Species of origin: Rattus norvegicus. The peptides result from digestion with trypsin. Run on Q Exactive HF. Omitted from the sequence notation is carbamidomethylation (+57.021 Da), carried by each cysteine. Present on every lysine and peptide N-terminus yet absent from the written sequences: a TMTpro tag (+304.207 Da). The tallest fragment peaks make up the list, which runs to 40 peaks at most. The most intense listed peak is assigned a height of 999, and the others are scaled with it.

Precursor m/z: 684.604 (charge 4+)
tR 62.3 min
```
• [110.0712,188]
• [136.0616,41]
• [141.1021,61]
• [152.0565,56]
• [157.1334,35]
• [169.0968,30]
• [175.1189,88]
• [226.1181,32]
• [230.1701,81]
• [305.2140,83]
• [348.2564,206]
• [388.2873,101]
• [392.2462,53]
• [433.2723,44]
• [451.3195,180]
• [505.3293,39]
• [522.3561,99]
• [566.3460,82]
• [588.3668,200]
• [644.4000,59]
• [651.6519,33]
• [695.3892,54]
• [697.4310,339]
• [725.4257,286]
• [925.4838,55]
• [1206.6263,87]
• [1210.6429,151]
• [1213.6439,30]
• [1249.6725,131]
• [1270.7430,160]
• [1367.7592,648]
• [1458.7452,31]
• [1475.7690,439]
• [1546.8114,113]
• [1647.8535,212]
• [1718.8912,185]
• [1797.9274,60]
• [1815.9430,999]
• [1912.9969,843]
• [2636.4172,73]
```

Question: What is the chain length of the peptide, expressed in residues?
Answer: Its length is 23 residues.

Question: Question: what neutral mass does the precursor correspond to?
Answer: 2734.387 Da; that is (m/z − 1.00728) times 4.

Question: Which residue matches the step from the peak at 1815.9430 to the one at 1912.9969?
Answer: The interval measures 97.0539 and matches proline (P), residue mass 97.0528.

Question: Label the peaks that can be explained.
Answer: {"y1": 175.1189, "y9": 925.4838, "y12": 1249.6725, "y14": 1475.7690, "y15": 1546.8114, "y16": 1647.8535, "y17": 1718.8912, "y18": 1815.9430, "y19": 1912.9969, "b1": 392.2462, "b2": 505.3293, "y14-NH3": 1458.7452, "y18-H2O": 1797.9274, "b3-H3PO4": 588.3668, "b4-H3PO4": 725.4257, "internal-PA-CO": 141.1021, "internal-PA": 169.0968, "internal-PQ": 226.1181, "H immonium": 110.0712, "cleaved tag": 305.2140}

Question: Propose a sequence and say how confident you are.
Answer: SLT[Phospho]HPPATAPEAPRPQGGLPSNR, 0.98